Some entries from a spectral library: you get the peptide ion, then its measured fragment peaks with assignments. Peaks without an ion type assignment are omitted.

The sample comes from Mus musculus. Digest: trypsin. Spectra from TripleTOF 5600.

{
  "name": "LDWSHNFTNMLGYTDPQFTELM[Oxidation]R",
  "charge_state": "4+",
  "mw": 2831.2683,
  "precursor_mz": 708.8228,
  "mz_values": [229.118, 322.157, 373.190, 435.225, 564.285, 665.325, 753.341, 812.406, 973.515, 1002.434, 1037.492, 1115.482, 1246.533, 1359.607, 1416.646],
  "intensity_values": [25, 16, 37, 30, 33, 100, 27, 78, 54, 30, 35, 42, 66, 27, 16],
  "ion": ["b2", "y2", "internal PQF", "internal LGYT", "y4", "y5", "b6", "y6", "y8-CH4SO", "b17-NH3^2+", "y8", "b9", "b10", "b11", "b12"]
}
Confidence: confident, 99%

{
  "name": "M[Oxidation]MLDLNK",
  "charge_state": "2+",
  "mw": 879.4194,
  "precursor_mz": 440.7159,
  "mz_values": [129.103, 229.121, 245.139, 261.160, 279.088, 360.159, 374.238, 392.170, 489.269, 507.184, 584.335, 602.340, 733.391],
  "intensity_values": [35, 43, 35, 57, 57, 35, 23, 31, 66, 14, 14, 100, 50],
  "ion": ["y1-H2O", "internal LD", "y4^2+", "y2", "b2", "internal MLD", "y3", "b3", "y4", "b4", "y5-H2O", "y5", "y6"]
}
Confidence: probable, 95%

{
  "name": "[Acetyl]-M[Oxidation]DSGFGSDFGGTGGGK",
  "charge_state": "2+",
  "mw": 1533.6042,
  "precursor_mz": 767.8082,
  "mz_values": [190.054, 261.155, 305.084, 318.177, 364.120, 374.097, 385.134, 392.113, 407.159, 419.226, 431.125, 449.133, 476.252, 533.269, 596.211, 607.269, 653.226, 662.326, 664.293, 680.331, 722.251, 740.256, 758.808, 795.368, 837.270, 882.396, 921.414, 939.414, 1002.368, 1086.489, 1143.501, 1213.532, 1230.551, 1327.559, 1345.572, 1534.613],
  "intensity_values": [7, 4, 5, 7, 3, 3, 1, 5, 3, 5, 11, 13, 4, 10, 6, 1, 4, 2, 100, 6, 1, 2, 1, 5, 1, 8, 4, 40, 2, 7, 12, 1, 2, 2, 6, 4],
  "ion": ["b1", "y3", "b2", "y4", "a3", "b3-H2O", "b4-CH4SO", "b3", "internal DSGF", "y5", "b4-H2O", "b4", "y6", "y7", "b5", "y14-NH3^2+", "b6", "y8-H2O", "y15-H2O^2+", "y8", "b7-H2O", "b7", "prec-H2O^2+", "y9", "b8-H2O", "y10", "y11-H2O", "y11", "b9", "y12", "y13", "y14-NH3", "y14", "y15-H2O", "y15", "prec"]
}
Confidence: confident, 99%

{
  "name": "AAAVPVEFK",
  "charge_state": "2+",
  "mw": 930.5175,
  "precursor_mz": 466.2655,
  "mz_values": [115.087, 120.081, 129.102, 130.085, 143.082, 147.114, 214.119, 242.149, 268.167, 276.170, 285.193, 294.183, 313.187, 326.172, 405.213, 423.221, 473.239, 522.295, 601.338, 619.348, 718.422, 789.457],
  "intensity_values": [17, 4, 5, 8, 24, 5, 47, 5, 5, 6, 18, 28, 13, 30, 16, 10, 5, 6, 4, 100, 8, 27],
  "ion": ["a2", "imm F", "y1-H2O", "y1-NH3", "b2", "y1", "b3", "internal AAV", "internal AVP", "y2-H2O", "a4", "y2", "b4", "internal PVE", "y3-H2O", "y3", "internal PVEF", "y4", "y5-H2O", "y5", "y6", "y7"]
}
Confidence: confident, 99%

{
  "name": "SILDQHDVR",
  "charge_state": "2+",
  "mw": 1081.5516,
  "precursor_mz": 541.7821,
  "mz_values": [110.073, 173.128, 175.119, 201.122, 253.094, 274.190, 389.216, 496.181, 526.278, 636.320, 637.313, 654.323, 677.320, 769.365, 809.377, 865.430, 882.445],
  "intensity_values": [12, 36, 12, 24, 27, 100, 21, 13, 21, 12, 15, 30, 49, 39, 43, 15, 72],
  "ion": ["imm H", "a2", "y1", "b2", "internal HD", "y2", "y3", "internal DQHD", "y4", "y5-H2O", "y5-NH3", "y5", "b6-NH3", "y6", "b7", "y7-NH3", "y7"]
}
Confidence: confident, 99%